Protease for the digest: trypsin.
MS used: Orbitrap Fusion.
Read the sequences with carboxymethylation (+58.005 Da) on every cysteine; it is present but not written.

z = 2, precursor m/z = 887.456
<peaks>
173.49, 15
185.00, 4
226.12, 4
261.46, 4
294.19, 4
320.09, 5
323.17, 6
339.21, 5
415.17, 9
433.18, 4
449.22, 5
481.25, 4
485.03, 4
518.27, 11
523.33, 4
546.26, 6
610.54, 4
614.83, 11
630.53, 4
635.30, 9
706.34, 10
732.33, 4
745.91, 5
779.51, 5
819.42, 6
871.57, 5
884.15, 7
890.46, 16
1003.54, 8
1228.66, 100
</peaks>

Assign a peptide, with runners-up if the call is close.
LGCTLPQLAIAWCLR 0.99

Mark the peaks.
ion	m/z
int. PQ	226.12
int. GCT	320.09
int. LPQ	339.21
b4-H2O	415.17
b4	433.18
y3	449.22
int. PQLAI	523.33
b5	546.26
y10++	614.83
y4	635.30
y5	706.34
y6	819.42
y7	890.46
y8	1003.54
y10	1228.66